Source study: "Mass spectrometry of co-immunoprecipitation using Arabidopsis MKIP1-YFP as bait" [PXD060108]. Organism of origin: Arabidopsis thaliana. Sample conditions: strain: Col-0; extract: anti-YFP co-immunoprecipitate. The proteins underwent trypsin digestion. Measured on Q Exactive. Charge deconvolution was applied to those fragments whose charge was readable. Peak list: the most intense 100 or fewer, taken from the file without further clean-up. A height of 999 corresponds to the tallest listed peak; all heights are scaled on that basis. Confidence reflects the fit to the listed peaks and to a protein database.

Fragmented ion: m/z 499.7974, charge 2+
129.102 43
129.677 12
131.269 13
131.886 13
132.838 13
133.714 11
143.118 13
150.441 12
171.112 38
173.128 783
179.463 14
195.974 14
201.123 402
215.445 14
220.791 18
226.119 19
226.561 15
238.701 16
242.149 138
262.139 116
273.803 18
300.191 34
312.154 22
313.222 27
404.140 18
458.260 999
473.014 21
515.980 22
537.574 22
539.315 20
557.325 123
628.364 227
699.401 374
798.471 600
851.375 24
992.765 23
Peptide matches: {"TVVAAVPVDK": "99%"}
Chemical formula: C45H79N11O14
Precursor mass error: -0.5 ppm
Precursor neutral mass: 997.580 Da
Fragment matches: 262.139 -> y2, 458.260 -> y4, 557.325 -> y5, 628.364 -> y6, 699.401 -> y7, 798.471 -> y8, 201.123 -> b2, 300.191 -> b3, 129.102 -> y1-18, 539.315 -> y5-18, 173.128 -> a2, 143.118 -> int VA-28, 171.112 -> int VA, 242.149 -> int VAA, 312.154 -> int PVD